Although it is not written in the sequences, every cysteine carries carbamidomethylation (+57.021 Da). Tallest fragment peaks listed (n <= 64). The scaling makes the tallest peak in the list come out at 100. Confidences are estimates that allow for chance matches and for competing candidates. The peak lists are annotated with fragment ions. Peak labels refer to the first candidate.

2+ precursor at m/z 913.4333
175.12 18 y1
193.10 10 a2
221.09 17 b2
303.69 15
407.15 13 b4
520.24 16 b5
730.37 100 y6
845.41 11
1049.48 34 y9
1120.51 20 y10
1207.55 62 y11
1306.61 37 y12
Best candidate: GYADLVSAGFDPETIDR, probability 0.99
Formula: C80H120N20O29 | Cleavages seen: 8 of 16 | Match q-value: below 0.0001 | Neutral mass: 1824.852 Da | Order taken from the database: G1-Y2, A3-D4, G9-D11, P12-D16

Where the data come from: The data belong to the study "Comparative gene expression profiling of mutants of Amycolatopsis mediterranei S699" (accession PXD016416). Organism: Amycolatopsis mediterranei S699. Recorded for this sample: material: cells. The digestion used trypsin. The data come from Q Exactive.